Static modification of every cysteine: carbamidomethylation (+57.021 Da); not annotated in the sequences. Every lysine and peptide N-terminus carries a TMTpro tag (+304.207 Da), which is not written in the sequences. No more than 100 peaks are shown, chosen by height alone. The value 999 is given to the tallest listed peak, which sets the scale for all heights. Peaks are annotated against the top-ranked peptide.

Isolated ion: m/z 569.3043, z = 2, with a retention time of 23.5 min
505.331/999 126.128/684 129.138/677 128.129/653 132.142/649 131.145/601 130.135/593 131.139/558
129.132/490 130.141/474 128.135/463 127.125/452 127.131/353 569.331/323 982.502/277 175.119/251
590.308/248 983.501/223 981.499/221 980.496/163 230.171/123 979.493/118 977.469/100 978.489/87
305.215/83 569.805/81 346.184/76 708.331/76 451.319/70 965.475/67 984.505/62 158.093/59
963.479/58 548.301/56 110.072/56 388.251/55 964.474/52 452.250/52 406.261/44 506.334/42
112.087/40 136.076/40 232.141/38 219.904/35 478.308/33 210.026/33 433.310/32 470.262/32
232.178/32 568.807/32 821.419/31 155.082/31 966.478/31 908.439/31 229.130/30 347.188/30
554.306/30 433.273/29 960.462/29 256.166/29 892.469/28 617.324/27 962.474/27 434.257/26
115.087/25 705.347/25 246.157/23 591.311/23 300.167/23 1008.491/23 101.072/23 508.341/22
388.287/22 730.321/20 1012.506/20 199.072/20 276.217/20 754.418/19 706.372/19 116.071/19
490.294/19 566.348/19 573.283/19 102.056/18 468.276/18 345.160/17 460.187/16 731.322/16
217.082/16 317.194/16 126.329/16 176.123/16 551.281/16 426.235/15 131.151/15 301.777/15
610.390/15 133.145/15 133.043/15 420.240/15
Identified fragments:
- 101.072: immonium Q
- 112.087: immonium R-NH3
- 126.128: tag reporter
- 127.125: tag reporter
- 127.131: tag reporter
- 128.129: tag reporter
- 128.135: tag reporter
- 129.132: tag reporter
- 129.138: tag reporter
- 130.135: tag reporter
- 130.141: tag reporter
- 131.139: tag reporter
- 131.145: tag reporter
- 131.151: tag reporter
- 132.142: tag reporter
- 133.043: immonium C(cam)
- 133.145: tag reporter
- 158.093: y1-NH3
- 175.119: y1
- 176.123: y1 13C
- 229.130: y2-NH3
- 246.157: y2
- 256.166: int LAA
- 300.167: y3-NH3
- 305.215: tag ion
- 317.194: y3
- 345.160: int CLA
- 433.273: b1
- 460.187: int DCLA
- 548.301: b2
- 573.283: y5-NH3
- 590.308: y5
- 591.311: y5 13C
- 708.331: b3
- 821.419: b4
- 963.479: b6
- 964.474: b6 13C
Suggested sequence: QDCLAAR
Posterior probability: 99%
Mods: only the fixed ones; Molecular formula: C40[13C]7H81N13[15N]2O15S; Calculated mass: 1136.5933 Da; Explained intensity: 65%; Cleavages seen: 6 of 6; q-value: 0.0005; Precursor neutral mass: 1136.594 Da

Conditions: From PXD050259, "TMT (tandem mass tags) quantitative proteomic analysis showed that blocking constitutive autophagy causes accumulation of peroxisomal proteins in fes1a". Origin (species): Arabidopsis thaliana. The protease here was trypsin. The spectra come from Q Exactive HF, and fragmentation was by HCD.